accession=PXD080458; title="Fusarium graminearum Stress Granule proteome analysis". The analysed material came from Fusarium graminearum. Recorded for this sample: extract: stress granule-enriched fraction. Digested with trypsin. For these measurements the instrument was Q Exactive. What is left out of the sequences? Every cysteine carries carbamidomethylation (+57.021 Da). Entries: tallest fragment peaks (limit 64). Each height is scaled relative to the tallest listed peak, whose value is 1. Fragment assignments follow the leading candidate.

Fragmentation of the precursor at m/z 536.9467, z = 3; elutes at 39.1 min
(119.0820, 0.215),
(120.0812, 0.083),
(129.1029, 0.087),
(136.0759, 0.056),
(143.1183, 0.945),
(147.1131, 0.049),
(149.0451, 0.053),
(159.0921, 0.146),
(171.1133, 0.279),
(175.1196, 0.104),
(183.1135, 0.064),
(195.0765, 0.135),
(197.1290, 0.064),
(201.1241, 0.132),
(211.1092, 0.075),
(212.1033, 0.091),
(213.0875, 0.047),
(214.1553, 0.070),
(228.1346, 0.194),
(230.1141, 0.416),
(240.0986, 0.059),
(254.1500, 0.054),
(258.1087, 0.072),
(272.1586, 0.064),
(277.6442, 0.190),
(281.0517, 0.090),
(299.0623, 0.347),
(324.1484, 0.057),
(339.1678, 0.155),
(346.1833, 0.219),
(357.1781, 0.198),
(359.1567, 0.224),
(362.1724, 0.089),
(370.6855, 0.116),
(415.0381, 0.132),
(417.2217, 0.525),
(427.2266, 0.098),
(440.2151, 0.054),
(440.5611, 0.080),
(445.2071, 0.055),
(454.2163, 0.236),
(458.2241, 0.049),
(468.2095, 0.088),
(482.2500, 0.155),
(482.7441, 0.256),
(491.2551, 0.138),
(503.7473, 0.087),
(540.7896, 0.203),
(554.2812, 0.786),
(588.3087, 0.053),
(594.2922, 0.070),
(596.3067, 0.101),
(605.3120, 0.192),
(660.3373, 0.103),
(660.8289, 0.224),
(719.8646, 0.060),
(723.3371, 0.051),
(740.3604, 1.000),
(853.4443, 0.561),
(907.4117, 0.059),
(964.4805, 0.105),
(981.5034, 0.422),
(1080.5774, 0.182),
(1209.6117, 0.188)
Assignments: 740.3604 y6+; 143.1183 a2+; 554.2812 y5+; 853.4443 y7+; 417.2217 y4+; 981.5034 y8+; 230.1141 int(TQ); 171.1133 b2+; 482.7441 y8-NH3++; 359.1567 int(TQE); 346.1833 y3+; 540.7896 y9++; 357.1781 int(QEV); 228.1346 int(VQ); 605.3120 y10++; 277.6442 y5++; 1209.6117 y10+; 1080.5774 y9+; 339.1678 int(QEV-H2O); 159.0921 immonium W; 491.2551 y8++; 370.6855 y6++; 964.4805 y8-NH3+; 175.1196 y1+; 660.3373 y11-H2O++; 596.3067 y10-H2O++; 427.2266 y7++; 212.1033 int(TQ-H2O); 362.1724 y6-NH3++; 258.1087 int(QE); 272.1586 b3+; 719.8646 y12++; 240.0986 int(QE-H2O); 324.1484 int(WH); 254.1500 b3-H2O+; 723.3371 y6-NH3+; 458.2241 int(TQEV)
Proposed peptides:
1) GITQEVQIWHAGNR - 0.99
Monoisotopic mass: 1607.8168 Da | Precursor mass error: +0.9 ppm | Backbone bonds with an ion: 11 of 13 | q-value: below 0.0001 | Source protein: VHS domain-containing protein (FUG_LOCUS356343, A0A2H3FU20) | Position in protein: 597-610 | Order not shown by the fragments: G1-I2, G12-N13